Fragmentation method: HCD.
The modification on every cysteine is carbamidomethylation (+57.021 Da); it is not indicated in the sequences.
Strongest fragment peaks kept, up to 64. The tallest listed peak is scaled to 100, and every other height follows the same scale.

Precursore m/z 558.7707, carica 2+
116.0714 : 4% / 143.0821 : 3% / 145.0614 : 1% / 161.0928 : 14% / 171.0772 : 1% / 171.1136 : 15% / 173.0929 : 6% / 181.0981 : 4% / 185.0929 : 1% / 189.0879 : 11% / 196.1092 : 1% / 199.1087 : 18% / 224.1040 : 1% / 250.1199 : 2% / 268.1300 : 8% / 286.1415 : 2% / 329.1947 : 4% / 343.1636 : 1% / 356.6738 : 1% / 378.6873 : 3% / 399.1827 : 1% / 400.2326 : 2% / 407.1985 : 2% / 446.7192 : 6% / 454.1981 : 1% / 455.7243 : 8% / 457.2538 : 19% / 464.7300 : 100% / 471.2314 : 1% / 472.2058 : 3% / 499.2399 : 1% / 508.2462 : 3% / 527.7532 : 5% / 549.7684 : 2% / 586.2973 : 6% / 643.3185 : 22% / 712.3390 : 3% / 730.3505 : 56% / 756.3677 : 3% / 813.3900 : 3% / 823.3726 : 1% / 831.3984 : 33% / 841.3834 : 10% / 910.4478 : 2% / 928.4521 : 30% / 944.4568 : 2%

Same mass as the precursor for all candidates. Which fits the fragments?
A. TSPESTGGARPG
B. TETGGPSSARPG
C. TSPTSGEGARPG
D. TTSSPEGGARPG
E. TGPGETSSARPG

TSPTSGEGARPG, candidate C.

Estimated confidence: 99%
Annotation: internal-SG 145.0614, a(2) 161.0928, b(2)-18 171.0772, internal-PT-28 171.1136, y(2) 173.0929, internal-PT-18 181.0981, internal-SP 185.0929, b(2) 189.0879, internal-PT 199.1087, b(3)-18 268.1300, b(3) 286.1415, y(3) 329.1947, internal-PTSG 343.1636, y(8)-18^2 356.6738, y(4) 400.2326, y(9)-18^2 407.1985, y(10)-18^2 455.7243, y(5) 457.2538, y(10)^2 464.7300, internal-PTSGE 472.2058, y(11)-18^2 499.2399, y(11)^2 508.2462, prec-18^2 549.7684, y(6) 586.2973, y(7) 643.3185, y(8)-18 712.3390, y(8) 730.3505, y(9)-18 813.3900, y(9) 831.3984, y(10)-18 910.4478, y(10) 928.4521